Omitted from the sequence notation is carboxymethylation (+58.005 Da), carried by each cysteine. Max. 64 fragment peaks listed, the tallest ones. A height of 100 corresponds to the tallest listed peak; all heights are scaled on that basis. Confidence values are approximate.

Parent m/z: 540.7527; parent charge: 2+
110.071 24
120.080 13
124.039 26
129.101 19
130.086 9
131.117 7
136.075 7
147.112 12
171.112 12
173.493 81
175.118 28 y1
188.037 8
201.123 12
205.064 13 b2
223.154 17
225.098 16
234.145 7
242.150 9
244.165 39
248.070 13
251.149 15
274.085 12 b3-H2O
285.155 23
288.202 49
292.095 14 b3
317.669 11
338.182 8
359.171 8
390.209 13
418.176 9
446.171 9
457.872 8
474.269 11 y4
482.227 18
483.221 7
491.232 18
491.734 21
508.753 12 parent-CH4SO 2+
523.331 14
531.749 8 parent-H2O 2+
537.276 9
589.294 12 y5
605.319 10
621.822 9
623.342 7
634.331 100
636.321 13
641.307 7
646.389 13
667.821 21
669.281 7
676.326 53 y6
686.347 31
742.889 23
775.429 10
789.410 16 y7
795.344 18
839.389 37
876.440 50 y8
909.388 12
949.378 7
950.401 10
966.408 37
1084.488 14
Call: GM(+15.99)SISDLADR
Chance of being right: 0.98
Mods: oxidation on M2; Molecular formula: C42H73N13O18S; Monoisotopic mass: 1079.4917 Da; Matched intensity: 19%; Cleavages seen: 6 of 9; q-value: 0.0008; Order not shown by the fragments: G1-M2, L7-D9
Another precursor seems to contribute: IGNCPFSQR, charge 2, m/z 540.25; its peaks: b2 (171.112); b3 (285.155); y3 (390.209); b4 (446.171); y4 (537.276); y5 (634.331); y6 (795.344); y7 (909.388); y8 (966.408)

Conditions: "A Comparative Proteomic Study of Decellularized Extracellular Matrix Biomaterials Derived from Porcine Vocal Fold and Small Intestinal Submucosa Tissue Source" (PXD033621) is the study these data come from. Sample species: Sus scrofa. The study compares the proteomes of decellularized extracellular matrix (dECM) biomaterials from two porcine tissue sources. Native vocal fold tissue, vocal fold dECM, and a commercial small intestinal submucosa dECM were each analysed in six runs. Proteins were subjected to digestion with trypsin. Instrument used: Orbitrap Fusion.